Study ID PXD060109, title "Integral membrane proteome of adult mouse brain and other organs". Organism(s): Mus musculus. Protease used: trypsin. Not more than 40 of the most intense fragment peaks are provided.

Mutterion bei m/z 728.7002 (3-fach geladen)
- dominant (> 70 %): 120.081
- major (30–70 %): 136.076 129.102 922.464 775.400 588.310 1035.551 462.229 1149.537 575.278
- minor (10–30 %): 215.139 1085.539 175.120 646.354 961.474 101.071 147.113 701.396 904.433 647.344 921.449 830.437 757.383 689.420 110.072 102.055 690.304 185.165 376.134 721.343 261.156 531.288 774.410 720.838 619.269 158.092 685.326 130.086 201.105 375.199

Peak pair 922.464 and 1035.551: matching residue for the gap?
The gap equals 113.087 and corresponds to leucine or isoleucine (L/I), which has a residue mass of 113.084.

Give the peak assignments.
147.11 (y1), 261.16 (y2), 375.20 (y3), 462.23 (y4), 646.35 (y6), 774.41 (y7), 921.45 (y8), 1149.54 (y10), 575.28 (y10++), 647.34 (b5), 775.40 (b6), 922.46 (b7), 1035.55 (b8), 129.10 (y1-H2O), 130.09 (y1-NH3), 904.43 (y8-NH3), 1085.54 (y10-CH4SO), 757.38 (b6-H2O), 376.13 (int PMM[Oxidation]), 101.07 (imm. Q), 102.06 (imm. E), 120.08 (imm. F)

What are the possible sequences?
{"KIEFEQFLPMM[Oxidation]QAISNNK": "high, 95%"}

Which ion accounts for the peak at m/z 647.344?
The peak at m/z 647.344 is b5: the first 5 residues (KIEFE), charge 1+.

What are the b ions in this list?
b5, b6, b7 and b8.